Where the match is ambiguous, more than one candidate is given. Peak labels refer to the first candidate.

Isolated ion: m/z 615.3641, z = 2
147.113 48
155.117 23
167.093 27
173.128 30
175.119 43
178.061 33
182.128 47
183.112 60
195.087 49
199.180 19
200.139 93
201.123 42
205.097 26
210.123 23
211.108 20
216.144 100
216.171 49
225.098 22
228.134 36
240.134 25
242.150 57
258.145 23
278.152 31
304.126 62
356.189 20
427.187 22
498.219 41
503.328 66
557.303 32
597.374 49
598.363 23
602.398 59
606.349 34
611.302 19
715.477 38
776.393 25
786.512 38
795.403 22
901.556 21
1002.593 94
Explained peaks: y9 (1002.593), a2 (200.139), y4 (503.328), internal VT-H2O (183.112), y5 (602.398), y1 (147.113), internal VT (201.123), b5-NH3 (498.219), y7 (786.512), y6 (715.477), b2 (228.134), internal VT-CO (173.128), b2-H2O (210.123), b4-NH3 (427.187), b2-NH3 (211.108), b6-NH3 (611.302)
Match: QVTDALVSLRK - 99%
Theoretical neutral mass: 1228.7139 Da
Error: -0.2 ppm
Bonds covered: 6 of 10
Protein's organism: Bos taurus
Order taken from the database: Q1-V2, T3-D4, S8-R10

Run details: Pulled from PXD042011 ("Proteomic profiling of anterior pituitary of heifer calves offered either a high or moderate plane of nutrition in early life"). The sample was prepared from Bos taurus. Sample conditions: material: anterior pituitary; time: 21 weeks of age. Proteolytic enzyme: trypsin. These are HCD spectra acquired on Q Exactive HF.